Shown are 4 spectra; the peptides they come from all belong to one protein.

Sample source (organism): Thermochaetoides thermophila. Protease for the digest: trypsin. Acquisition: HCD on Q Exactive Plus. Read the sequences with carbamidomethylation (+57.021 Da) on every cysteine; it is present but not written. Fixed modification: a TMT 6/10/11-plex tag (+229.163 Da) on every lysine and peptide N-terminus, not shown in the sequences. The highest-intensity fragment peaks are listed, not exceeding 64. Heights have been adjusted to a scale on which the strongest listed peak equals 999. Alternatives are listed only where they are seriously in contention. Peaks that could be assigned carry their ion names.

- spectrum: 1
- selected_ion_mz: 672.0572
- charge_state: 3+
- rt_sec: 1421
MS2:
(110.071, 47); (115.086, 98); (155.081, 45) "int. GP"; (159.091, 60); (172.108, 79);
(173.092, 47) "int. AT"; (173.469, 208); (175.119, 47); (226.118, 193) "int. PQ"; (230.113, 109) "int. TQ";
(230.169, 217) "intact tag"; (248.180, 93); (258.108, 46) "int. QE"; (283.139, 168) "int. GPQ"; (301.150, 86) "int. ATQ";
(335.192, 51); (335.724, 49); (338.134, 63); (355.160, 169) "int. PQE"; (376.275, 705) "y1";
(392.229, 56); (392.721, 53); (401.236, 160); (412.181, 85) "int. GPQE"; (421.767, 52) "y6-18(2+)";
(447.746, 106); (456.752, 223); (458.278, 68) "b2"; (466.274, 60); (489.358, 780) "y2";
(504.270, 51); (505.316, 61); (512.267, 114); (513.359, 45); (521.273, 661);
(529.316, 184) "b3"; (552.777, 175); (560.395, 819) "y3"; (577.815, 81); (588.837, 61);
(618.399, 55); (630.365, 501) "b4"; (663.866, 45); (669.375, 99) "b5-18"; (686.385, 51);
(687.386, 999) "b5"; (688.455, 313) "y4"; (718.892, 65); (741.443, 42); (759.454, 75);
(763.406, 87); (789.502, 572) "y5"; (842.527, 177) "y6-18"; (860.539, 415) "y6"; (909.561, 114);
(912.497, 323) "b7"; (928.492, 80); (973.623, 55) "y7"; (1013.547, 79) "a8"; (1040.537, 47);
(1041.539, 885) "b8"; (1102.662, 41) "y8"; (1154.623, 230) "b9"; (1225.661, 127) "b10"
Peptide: VEATGPQEIATQALK
Estimated probability: 99%

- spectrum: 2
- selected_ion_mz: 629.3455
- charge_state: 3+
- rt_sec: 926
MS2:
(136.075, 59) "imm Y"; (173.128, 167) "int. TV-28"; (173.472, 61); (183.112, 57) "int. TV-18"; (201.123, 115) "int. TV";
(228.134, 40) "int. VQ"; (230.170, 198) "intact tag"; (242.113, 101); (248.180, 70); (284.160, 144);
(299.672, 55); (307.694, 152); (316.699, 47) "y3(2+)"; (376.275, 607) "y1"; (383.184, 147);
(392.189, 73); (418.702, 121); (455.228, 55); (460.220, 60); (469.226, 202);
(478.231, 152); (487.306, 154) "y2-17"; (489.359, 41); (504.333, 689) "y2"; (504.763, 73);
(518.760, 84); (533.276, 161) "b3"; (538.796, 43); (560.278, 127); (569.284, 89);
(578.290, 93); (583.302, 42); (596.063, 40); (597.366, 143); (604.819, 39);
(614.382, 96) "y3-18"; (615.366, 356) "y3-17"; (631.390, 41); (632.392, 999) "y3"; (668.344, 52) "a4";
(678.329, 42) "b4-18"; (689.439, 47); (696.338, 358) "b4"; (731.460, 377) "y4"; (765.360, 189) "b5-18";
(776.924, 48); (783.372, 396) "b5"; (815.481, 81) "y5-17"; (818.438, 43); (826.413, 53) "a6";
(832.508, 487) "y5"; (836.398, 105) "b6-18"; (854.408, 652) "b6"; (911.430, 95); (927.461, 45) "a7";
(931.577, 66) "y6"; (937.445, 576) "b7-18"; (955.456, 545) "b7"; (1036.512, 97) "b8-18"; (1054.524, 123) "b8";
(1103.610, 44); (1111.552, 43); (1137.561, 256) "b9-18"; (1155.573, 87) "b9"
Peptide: DTSYSATVTVQQK
Estimated probability: 99%

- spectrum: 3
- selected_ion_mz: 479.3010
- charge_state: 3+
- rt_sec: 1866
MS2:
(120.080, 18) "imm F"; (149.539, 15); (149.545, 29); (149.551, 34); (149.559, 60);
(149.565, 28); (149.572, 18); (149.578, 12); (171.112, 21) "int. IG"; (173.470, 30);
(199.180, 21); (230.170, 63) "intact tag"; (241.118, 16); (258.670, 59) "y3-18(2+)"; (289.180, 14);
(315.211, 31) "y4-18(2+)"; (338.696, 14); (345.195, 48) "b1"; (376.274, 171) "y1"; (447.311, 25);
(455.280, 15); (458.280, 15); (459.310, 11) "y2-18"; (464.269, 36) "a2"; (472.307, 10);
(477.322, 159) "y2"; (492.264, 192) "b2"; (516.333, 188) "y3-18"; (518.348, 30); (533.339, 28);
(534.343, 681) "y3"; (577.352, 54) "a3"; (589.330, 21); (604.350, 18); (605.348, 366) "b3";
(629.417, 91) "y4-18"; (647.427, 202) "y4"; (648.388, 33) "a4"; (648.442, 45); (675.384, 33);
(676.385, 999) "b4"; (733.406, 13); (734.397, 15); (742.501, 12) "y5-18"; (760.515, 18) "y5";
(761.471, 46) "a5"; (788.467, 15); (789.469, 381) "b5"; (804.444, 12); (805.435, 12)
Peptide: DFIAIIGTK
Estimated probability: 99%

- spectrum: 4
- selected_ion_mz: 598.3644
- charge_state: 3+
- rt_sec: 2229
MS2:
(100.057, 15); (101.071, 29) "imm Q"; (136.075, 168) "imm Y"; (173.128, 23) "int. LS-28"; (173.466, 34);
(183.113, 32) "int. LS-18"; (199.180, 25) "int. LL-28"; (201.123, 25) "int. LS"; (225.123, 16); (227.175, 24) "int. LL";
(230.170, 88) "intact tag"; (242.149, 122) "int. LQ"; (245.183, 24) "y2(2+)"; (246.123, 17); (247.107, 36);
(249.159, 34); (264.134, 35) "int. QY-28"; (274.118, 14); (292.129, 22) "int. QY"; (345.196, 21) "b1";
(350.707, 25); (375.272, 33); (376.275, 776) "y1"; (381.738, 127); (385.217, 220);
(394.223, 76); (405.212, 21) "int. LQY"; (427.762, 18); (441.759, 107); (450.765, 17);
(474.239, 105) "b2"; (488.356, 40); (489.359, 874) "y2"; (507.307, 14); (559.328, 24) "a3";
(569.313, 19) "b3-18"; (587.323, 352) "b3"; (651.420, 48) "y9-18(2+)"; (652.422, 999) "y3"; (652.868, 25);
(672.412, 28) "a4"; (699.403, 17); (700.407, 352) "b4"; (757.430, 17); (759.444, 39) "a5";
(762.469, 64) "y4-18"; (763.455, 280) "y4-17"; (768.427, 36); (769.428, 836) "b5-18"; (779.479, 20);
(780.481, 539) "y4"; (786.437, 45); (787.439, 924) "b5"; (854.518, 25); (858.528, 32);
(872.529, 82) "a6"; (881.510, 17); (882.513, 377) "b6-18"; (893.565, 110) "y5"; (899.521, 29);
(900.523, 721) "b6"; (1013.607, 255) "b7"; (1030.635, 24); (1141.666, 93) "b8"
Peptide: DELLSLLQYLK
Estimated probability: 99%

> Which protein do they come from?
Putative SCP160 protein (CTHT_0044100, G0S906, Chaetomium thermophilum).

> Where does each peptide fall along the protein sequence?
VEATGPQEIATQALK (186-200), DFIAIIGTK (201-209), DELLSLLQYLK (847-857), DTSYSATVTVQQK (858-870).

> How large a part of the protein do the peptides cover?
Sequence coverage is 4% (48 of 1279 residues).